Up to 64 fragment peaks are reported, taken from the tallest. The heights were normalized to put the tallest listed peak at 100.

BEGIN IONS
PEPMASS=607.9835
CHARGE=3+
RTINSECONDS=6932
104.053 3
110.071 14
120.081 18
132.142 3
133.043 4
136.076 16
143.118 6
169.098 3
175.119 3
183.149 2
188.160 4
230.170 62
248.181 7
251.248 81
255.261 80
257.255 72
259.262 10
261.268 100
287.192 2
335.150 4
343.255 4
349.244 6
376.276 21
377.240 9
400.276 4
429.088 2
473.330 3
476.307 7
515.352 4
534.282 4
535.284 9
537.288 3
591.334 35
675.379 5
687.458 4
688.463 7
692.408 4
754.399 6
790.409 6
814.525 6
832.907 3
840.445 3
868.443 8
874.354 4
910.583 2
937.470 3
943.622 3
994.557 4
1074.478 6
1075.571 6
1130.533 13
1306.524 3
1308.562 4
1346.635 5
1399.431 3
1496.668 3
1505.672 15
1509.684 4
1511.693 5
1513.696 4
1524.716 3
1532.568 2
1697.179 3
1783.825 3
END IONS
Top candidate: [TMT6plex]-FVDYNFDC[Carbamidomethyl]RK[TMT6plex]
Estimated probability: 0.99
PTMs: a TMT 6/10/11-plex tag on the N-terminus, carbamidomethylation on C8 and a TMT 6/10/11-plex tag on K10
Monoisotopic mass: 1820.9285 Da
Precursor mass error: +0.1 ppm
Intensity explained: 31%
Protein's organism: Mytilus galloprovincialis
Order not fixed by the main ion series: F6-D7, C8-R9
Ion assignments:
120.081 immonium F
133.043 immonium C(cam)
136.076 immonium Y
230.170 tag ion
349.244 a1
376.276 y1
377.240 b1
476.307 b2
515.352 y2-NH3
591.334 b3
675.379 y3-NH3
692.408 y3
754.399 b4
790.409 y4-NH3
840.445 a5
868.443 b5
937.470 y5-NH3
1130.533 b7
1346.635 y8

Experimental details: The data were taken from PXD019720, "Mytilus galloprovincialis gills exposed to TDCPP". Biological source: Mytilus galloprovincialis. Experimental condition: run type: fraction series; material: gills; mixed conditions: control, solvent control (acetone) and TDCPP 10 µg/L at 7 and 28 days; extract: high pH reversed-phase peptide fraction; fraction: fraction 6. Peptides were generated by digestion with trypsin. MS/MS acquired on LTQ Orbitrap Elite.